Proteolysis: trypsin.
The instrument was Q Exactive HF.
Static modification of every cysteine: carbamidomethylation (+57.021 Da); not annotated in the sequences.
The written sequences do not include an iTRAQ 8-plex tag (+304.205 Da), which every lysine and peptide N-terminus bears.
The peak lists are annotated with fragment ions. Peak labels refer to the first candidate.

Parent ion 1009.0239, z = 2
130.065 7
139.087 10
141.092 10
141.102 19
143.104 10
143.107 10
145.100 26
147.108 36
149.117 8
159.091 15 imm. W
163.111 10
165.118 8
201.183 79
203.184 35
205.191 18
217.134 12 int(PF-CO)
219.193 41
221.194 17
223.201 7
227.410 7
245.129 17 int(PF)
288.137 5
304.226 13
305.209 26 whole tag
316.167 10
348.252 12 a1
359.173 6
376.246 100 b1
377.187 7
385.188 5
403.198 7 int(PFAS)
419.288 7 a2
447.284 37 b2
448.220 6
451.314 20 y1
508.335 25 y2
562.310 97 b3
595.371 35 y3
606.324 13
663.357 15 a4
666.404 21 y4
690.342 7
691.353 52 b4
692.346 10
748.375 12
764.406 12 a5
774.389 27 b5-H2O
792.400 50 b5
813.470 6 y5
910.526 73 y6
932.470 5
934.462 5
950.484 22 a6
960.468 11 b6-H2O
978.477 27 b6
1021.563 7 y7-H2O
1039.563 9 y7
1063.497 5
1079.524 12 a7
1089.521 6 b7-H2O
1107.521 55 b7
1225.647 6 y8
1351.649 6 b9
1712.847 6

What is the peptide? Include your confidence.
* AADETWEPFASGK [99%]

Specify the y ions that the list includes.
y1, y2, y3, y4, y5, y6, y7 and y8.